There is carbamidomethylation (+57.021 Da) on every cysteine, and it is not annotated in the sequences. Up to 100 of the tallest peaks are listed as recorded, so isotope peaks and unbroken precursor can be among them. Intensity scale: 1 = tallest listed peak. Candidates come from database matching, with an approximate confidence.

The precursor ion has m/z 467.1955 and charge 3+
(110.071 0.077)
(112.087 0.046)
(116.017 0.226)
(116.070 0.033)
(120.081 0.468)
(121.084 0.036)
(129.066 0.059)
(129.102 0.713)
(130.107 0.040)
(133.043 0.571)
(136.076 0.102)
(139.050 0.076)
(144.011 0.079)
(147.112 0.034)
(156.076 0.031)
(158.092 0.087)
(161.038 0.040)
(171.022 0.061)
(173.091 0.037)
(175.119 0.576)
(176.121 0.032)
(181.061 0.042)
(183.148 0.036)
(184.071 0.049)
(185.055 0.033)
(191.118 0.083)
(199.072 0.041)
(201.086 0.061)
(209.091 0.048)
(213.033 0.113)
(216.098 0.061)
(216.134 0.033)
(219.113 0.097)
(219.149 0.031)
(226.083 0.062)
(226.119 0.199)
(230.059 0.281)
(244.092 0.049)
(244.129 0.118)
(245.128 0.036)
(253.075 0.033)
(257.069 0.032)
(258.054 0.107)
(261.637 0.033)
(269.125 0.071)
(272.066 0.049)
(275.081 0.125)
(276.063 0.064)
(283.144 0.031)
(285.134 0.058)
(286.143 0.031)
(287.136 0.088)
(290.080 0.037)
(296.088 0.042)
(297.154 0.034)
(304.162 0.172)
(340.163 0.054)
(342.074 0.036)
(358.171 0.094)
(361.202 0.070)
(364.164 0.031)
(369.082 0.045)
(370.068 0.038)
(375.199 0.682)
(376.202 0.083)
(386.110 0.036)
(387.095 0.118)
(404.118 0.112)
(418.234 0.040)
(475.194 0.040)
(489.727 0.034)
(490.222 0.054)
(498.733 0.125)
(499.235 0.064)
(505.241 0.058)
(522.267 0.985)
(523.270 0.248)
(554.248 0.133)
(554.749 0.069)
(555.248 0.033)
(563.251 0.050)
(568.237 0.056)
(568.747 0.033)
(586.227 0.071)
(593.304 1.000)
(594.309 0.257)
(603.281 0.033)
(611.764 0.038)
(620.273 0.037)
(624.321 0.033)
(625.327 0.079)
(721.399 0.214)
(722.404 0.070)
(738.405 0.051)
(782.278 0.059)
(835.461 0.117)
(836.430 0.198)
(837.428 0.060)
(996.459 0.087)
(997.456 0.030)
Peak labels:
  175.119 y1
  304.162 y2
  375.199 y3
  522.267 y4
  261.637 y4²⁺
  593.304 y5
  297.154 y5²⁺
  721.399 y6
  361.202 y6²⁺
  836.430 y7
  996.459 y8
  498.733 y8²⁺
  563.251 y9²⁺
  620.273 y10²⁺
  275.081 b2
  404.118 b3
  158.092 y1-NH3
  287.136 y2-NH3
  358.171 y3-NH3
  505.241 y4-NH3
  489.727 y8-H2O²⁺
  490.222 y8-NH3²⁺
  554.248 y9-H2O²⁺
  611.764 y10-NH3²⁺
  257.069 b2-H2O
  258.054 b2-NH3
  386.110 b3-H2O
  387.095 b3-NH3
  133.043 a1
  173.091 internal-AE-CO
  191.118 internal-AF-CO
  201.086 internal-AE
  216.098 internal-NE-CO
  216.134 internal-DK-CO
  219.113 internal-AF
  226.083 internal-NE-H2O
  244.092 internal-NE
  244.129 internal-DK
  276.063 internal-CD
  290.080 internal-EC
  475.194 internal-CDKA
  112.087 imm. R-NH3
  120.081 imm. F
  121.084 imm. F 13C
  176.121 y1 13C
  376.202 y3 13C
  499.235 y8²⁺ 13C
  523.270 y4 13C
  554.749 y9-H2O²⁺ 13C
  555.248 y9-H2O²⁺ 13C2
  594.309 y5 13C
  722.404 y6 13C
  837.428 y7 13C
  997.456 y8 13C
Leading candidate: CNECDKAFAER - 99%
Molecular formula: C55H86N18O21S2
Calculated mass: 1398.5656 Da
Precursor error: -0.7 ppm
Intensity explained: 70%
Observed mass: 1398.565 Da

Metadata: Sample conditions: run type: standard. Fragmentation was done with HCD. The sample consists of synthetic peptides.